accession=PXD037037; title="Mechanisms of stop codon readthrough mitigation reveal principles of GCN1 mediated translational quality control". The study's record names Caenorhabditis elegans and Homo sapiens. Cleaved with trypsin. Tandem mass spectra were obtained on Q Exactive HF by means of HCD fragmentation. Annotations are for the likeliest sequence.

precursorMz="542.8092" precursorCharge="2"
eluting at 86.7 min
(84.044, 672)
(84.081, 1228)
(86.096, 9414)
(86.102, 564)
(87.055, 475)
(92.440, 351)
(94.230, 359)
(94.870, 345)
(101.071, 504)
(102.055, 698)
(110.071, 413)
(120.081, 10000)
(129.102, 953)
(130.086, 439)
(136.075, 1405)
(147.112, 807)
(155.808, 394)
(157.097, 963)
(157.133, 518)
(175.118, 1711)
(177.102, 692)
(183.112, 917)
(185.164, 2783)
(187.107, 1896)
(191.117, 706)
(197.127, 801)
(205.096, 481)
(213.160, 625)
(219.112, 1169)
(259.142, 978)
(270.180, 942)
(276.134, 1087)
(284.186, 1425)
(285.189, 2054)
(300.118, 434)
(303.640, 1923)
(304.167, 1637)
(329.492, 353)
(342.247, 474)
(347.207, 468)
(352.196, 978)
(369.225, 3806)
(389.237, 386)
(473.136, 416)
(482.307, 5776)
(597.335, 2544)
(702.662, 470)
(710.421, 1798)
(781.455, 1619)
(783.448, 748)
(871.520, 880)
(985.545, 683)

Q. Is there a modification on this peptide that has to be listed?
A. None.

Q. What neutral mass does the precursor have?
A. First m/z − 1.00728, then × 2: 1083.604 Da.

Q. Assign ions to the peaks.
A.
m/z 175.118: y1
m/z 369.225: y3
m/z 482.307: y4
m/z 597.335: y5
m/z 710.421: y6
m/z 781.455: y7
m/z 985.545: y9
m/z 157.097: b2
m/z 304.167: b3
m/z 352.196: y3-NH3
m/z 129.102: a2
m/z 177.102: int(GF-CO)
m/z 191.117: int(FA-CO)
m/z 205.096: int(GF)
m/z 219.112: int(FA)
m/z 276.134: int(GFA)
m/z 86.096: imm(L/I)
m/z 120.081: imm(F)

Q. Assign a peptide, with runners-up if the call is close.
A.
1. VGFALDLPPR | 99%

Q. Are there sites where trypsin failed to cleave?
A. No missed sites.